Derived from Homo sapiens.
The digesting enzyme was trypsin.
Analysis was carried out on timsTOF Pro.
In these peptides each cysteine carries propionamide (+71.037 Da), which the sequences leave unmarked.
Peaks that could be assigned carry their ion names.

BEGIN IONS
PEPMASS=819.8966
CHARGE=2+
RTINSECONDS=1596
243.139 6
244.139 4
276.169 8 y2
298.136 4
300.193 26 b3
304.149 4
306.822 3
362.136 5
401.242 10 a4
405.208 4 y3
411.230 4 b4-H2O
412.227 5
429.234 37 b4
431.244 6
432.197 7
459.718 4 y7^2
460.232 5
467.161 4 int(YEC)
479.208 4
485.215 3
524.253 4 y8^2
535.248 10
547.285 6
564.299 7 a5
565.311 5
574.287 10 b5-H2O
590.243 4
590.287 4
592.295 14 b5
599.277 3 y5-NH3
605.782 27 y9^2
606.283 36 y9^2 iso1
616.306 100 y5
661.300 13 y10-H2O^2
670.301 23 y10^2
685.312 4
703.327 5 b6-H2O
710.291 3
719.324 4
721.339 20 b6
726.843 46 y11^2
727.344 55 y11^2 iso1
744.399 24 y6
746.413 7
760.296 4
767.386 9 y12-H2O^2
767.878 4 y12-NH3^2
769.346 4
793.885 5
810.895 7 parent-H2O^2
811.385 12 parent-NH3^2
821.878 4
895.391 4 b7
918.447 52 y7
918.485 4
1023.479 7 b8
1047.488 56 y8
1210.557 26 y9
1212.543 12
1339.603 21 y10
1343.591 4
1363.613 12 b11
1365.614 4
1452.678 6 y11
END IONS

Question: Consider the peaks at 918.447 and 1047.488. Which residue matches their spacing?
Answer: Subtraction gives 129.041, which matches the residue mass of glutamate (E) (129.043).

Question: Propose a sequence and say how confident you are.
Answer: SVIEYECKPNETR
Conf.: near certain, 99%

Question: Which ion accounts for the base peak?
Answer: The identity of the m/z 616.306 peak is y5: the last 5 residues (PNETR), charge 1+.

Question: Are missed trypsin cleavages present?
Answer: None were missed.

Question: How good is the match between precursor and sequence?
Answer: The deviation from the calculated m/z of 819.8932 is +4.1 ppm.